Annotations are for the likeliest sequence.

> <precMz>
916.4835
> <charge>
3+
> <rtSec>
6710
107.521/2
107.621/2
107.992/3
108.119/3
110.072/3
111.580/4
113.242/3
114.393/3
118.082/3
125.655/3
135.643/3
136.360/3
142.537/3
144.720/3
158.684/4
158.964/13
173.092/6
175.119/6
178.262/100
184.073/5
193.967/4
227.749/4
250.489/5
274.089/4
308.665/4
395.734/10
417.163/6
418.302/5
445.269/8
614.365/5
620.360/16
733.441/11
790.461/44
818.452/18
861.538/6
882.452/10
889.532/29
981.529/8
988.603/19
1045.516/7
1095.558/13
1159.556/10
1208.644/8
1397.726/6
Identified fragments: y1 +R at 175.119 | y8 at 882.452 | y9 +Y at 1045.516 | y10 +N at 1159.556 | b3 +[TMTpro]-TVD at 620.360 | b4 +I at 733.441 | b5 +G at 790.461 | b6 +V at 889.532 | b7 +V at 988.603 | y6-CH4SO at 614.365 | y8-CH4SO at 818.452 | y10-CH4SO at 1095.558 | y11-CH4SO at 1208.644 | a6 at 861.538 | internal TAED at 417.163
Proposed peptide: [TMTpro]-TVDIGVVTAEDALNYGFSGVM[Oxidation]LR
Conf.: 90%
Other candidates: none in contention
Modifications: a TMTpro tag on the N-terminus and oxidation on M21
Share of listed intensity explained: 48%
Organism: Mus musculus
Order not shown by the fragments: T1-D3, T8-L13, G16-L22

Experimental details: Sampled organism(s): Mus musculus. The sample: material: heart. Proteins were proteolysed with trypsin. Acquisition: HCD on Orbitrap Fusion Lumos.